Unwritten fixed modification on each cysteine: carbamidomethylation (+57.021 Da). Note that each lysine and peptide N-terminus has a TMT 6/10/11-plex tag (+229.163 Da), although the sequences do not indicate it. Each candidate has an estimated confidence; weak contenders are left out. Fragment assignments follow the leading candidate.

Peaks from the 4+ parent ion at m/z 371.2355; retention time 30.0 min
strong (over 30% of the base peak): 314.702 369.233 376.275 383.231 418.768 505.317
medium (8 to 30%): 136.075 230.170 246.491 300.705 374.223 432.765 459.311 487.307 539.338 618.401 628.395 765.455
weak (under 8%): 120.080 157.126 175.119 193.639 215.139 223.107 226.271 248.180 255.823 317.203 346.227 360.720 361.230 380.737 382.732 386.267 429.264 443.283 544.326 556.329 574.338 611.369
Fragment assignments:
376.28 y1 +K
505.32 y2 +E
618.40 y3 +L
386.27 b1 +R
193.64 b1^2
628.40 b3 +LE
314.70 b3^2
765.46 b4 +H
383.23 b4^2
255.82 b4^3
432.77 b5^2 +V
487.31 y2-H2O
611.37 b3-NH3
374.22 b4-H2O^2
230.17 tag ion
Suggested sequence: RLEHVLEK
Est. probability: 99%
Modified residues: only the fixed ones
Monoisotopic mass: 1480.9131 Da
Precursor mass error: -0.2 ppm
Explained intensity: 60%
Cleavages seen: 6 of 7
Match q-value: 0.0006
Source protein: Ras and Rab interactor 1 (RIN1, Q13671)
Residues: 427-434
Species: Homo sapiens

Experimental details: Source organism: Homo sapiens. Recorded for this sample: strain: SaOS-2; material: osteosarcoma cells; tmt mix: MST4 overexpression and empty vector control, three replicates each. Digestion protease: trypsin. These are HCD spectra acquired on Orbitrap Fusion.